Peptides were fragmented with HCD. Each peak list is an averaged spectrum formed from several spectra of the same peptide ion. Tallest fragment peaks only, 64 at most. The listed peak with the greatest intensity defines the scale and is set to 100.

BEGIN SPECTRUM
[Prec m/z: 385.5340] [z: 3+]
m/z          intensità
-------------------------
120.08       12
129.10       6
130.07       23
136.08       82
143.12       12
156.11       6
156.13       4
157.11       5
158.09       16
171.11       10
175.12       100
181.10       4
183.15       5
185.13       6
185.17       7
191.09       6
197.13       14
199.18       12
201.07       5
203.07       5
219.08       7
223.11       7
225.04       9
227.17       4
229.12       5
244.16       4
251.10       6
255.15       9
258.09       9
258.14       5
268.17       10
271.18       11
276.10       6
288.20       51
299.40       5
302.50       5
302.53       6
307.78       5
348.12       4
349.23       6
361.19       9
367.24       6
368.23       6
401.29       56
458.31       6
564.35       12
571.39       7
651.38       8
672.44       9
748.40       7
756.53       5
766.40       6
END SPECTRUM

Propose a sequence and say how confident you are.
MSGIDSYLLR - very strong, 99%

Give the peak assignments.
ion	m/z
y1	175.12
y2	288.20
y3	401.29
y4	564.35
y5	651.38
y6	766.40
b2	219.08
b3	276.10
y1-H2O	157.11
y1-NH3	158.09
y2-NH3	271.18
y6-H2O	748.40
b2-H2O	201.07
b3-H2O	258.09
a2	191.09
internal GI-CO	143.12
internal GI	171.11
internal LL-CO	199.18
internal DS	203.07
internal SY-CO	223.11
internal LL	227.17
internal ID	229.12
internal SY	251.10
internal SGI	258.14
imm(Y)	136.08

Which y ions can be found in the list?
y1, y2, y3, y4, y5 and y6.

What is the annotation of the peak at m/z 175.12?
The signal at m/z 175.12 corresponds to y1, namely the last residue (R), charge 1+.

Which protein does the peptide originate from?
Protein YeeZ (yeeZ, P0AD12), residues 42 to 51.